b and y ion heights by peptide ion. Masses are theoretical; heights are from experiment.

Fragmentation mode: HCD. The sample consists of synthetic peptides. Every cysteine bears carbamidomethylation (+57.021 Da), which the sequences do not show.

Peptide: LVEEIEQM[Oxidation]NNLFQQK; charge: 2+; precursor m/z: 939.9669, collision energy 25
(147.113 0.21) = y(1),
(213.160 0.49) = b(2),
(275.171 0.54) = y(2),
(342.202 0.30) = b(3),
(403.230 0.68) = y(3),
(471.245 1.00) = b(4),
(550.298 0.99) = y(4),
(583.785 0.06) = y(9)^2+,
(584.329 0.36) = b(5),
(648.306 0.05) = y(10)^2+,
(663.382 0.30) = y(5),
(704.848 0.12) = y(11)^2+,
(713.372 0.22) = b(6),
(769.369 0.08) = y(12)^2+,
(777.425 0.23) = y(6),
(833.891 0.19) = y(13)^2+,
(841.430 0.15) = b(7),
(883.425 0.02) = y(14)^2+,
(891.468 0.47) = y(7),
(988.466 0.16) = b(8),
(1038.504 0.51) = y(8),
(1166.562 0.51) = y(9),
(1216.551 0.12) = b(10),
(1295.605 1.00) = y(10),
(1329.635 0.30) = b(11),
(1408.689 0.33) = y(11),
(1476.704 0.12) = b(12),
(1537.732 0.13) = y(12),
(1604.762 0.06) = b(13),
(1666.774 0.13) = y(13),
(1732.821 0.04) = b(14)

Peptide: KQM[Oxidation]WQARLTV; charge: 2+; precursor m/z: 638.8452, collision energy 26
(219.134 0.07) = y(2),
(257.161 0.14) = b(2),
(404.196 0.10) = b(3),
(473.240 0.18) = b(7)^2+,
(488.319 0.25) = y(4),
(529.782 0.32) = b(8)^2+,
(559.356 0.34) = y(5),
(574.798 0.45) = y(9)^2+,
(580.306 0.85) = b(9)^2+,
(687.415 0.34) = y(6),
(718.334 0.08) = b(5),
(873.494 0.59) = y(7),
(1020.530 1.00) = y(8),
(1148.588 0.77) = y(9)

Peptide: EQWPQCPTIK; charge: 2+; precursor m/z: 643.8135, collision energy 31
(147.113 0.10) = y(1),
(258.108 0.50) = b(2),
(260.197 0.07) = y(2),
(361.245 0.06) = y(3),
(422.223 0.30) = y(7)^2+,
(444.188 0.04) = b(3),
(458.297 0.25) = y(4),
(515.263 0.07) = y(8)^2+,
(618.328 0.21) = y(5),
(746.387 0.09) = y(6),
(843.439 1.00) = y(7),
(1029.519 0.23) = y(8)

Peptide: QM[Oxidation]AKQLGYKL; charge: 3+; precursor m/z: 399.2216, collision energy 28
(132.102 0.31) = y(1),
(212.134 0.04) = y(3)^2+,
(238.120 0.03) = b(4)^2+,
(240.644 0.04) = y(4)^2+,
(260.197 0.63) = y(2),
(276.101 0.04) = b(2),
(297.186 0.02) = y(5)^2+,
(347.138 0.07) = b(3),
(423.260 0.16) = y(3),
(425.263 0.07) = y(7)^2+,
(460.782 0.27) = y(8)^2+,
(468.734 0.02) = b(8)^2+,
(475.233 0.19) = b(4),
(480.282 1.00) = y(4),
(532.781 0.28) = b(9)^2+,
(534.299 0.07) = y(9)^2+,
(593.366 0.35) = y(5),
(721.424 0.08) = y(6)

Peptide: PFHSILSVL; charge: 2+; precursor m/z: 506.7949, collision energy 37
(132.102 1.00) = y(1),
(231.170 0.27) = y(2),
(235.113 0.05) = b(4)^2+,
(245.128 0.05) = b(2),
(291.655 0.08) = b(5)^2+,
(348.197 0.05) = b(6)^2+,
(382.187 0.59) = b(3),
(391.713 0.10) = b(7)^2+,
(469.219 0.94) = b(4),
(582.303 0.58) = b(5),
(695.388 0.31) = b(6),
(782.420 0.33) = b(7)

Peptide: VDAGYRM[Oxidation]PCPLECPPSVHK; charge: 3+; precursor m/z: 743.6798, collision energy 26
(147.113 0.07) = y(1),
(215.103 0.46) = b(2),
(284.172 0.07) = y(2),
(286.140 0.14) = b(3),
(332.692 0.14) = y(6)^2+,
(343.161 0.06) = b(4),
(383.240 0.04) = y(3),
(412.708 0.18) = y(7)^2+,
(533.726 0.47) = b(9)^2+,
(567.325 0.15) = y(5),
(582.298 0.50) = y(10)^2+,
(638.794 0.35) = b(11)^2+,
(664.378 1.00) = y(6),
(703.316 0.28) = b(12)^2+,
(783.331 0.14) = b(13)^2+,
(809.361 0.07) = b(7),
(824.408 0.68) = y(7),
(862.407 0.20) = y(14)^2+,
(943.939 0.05) = y(15)^2+,
(953.451 0.53) = y(8),
(972.450 0.27) = y(16)^2+,
(1007.968 0.47) = y(17)^2+,
(1041.963 0.06) = b(18)^2+,
(1065.482 0.26) = y(18)^2+,
(1066.444 0.51) = b(9),
(1163.588 0.63) = y(10),
(1276.581 0.06) = b(11)

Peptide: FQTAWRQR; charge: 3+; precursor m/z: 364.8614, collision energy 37
(175.119 1.00) = y(1),
(276.134 0.09) = b(2),
(303.178 0.66) = y(2),
(323.183 0.25) = y(4)^2+,
(358.701 0.40) = y(5)^2+,
(377.182 0.03) = b(3),
(409.225 0.75) = y(6)^2+,
(459.279 0.05) = y(3),
(473.254 0.35) = y(7)^2+,
(645.358 0.06) = y(4),
(716.395 0.05) = y(5),
(790.399 0.03) = b(6),
(817.443 0.03) = y(6)

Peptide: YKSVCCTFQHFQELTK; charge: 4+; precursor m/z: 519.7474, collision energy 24
(147.113 0.09) = y(1),
(248.160 0.05) = y(2),
(292.166 0.09) = b(2),
(319.652 0.25) = b(5)^2+,
(361.245 0.04) = y(3),
(379.198 0.04) = b(3),
(383.211 0.03) = y(6)^2+,
(393.205 0.05) = y(9)^3+,
(399.667 0.06) = b(6)^2+,
(426.887 0.06) = y(10)^3+,
(437.858 0.02) = b(10)^3+,
(450.191 0.05) = b(7)^2+,
(451.740 0.10) = y(7)^2+,
(478.266 0.11) = b(4),
(480.231 0.11) = y(11)^3+,
(490.287 0.04) = y(4),
(533.575 0.44) = y(12)^3+,
(566.597 0.01) = y(13)^3+,
(589.304 0.76) = y(9)^2+,
(595.608 0.09) = y(14)^3+,
(618.346 0.08) = y(5),
(638.297 0.86) = b(5),
(639.828 1.00) = y(10)^2+,
(643.959 0.02) = b(15)^3+,
(656.284 0.01) = b(10)^2+,
(719.843 0.88) = y(11)^2+,
(765.414 0.07) = y(6),
(793.848 0.01) = b(12)^2+,
(798.327 0.04) = b(6),
(799.858 0.17) = y(12)^2+,
(858.369 0.03) = b(13)^2+,
(892.908 0.02) = y(14)^2+,
(899.375 0.02) = b(7),
(902.473 0.07) = y(7),
(1030.532 0.02) = y(8)

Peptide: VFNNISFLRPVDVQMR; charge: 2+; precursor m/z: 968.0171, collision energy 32
(175.119 0.26) = y(1),
(247.144 0.08) = b(2),
(306.159 0.05) = y(2),
(361.187 0.06) = b(3),
(434.218 0.05) = y(3),
(475.230 0.11) = b(4),
(533.286 1.00) = y(4),
(557.313 0.02) = y(9)^2+,
(588.314 0.06) = b(5),
(630.848 0.03) = y(10)^2+,
(648.313 0.05) = y(5),
(674.364 0.04) = y(11)^2+,
(675.346 0.01) = b(6),
(730.906 0.04) = y(12)^2+,
(787.927 0.04) = y(13)^2+,
(815.441 0.02) = b(14)^2+,
(844.435 0.30) = y(7),
(844.949 0.04) = y(14)^2+,
(918.483 0.02) = y(15)^2+,
(935.499 0.01) = b(8),
(1000.536 0.01) = y(8),
(1091.600 0.11) = b(9),
(1260.688 0.02) = y(10),
(1287.721 0.06) = b(11),
(1402.748 0.57) = b(12),
(1501.816 0.03) = b(13),
(1629.875 0.03) = b(14),
(1760.915 0.05) = b(15)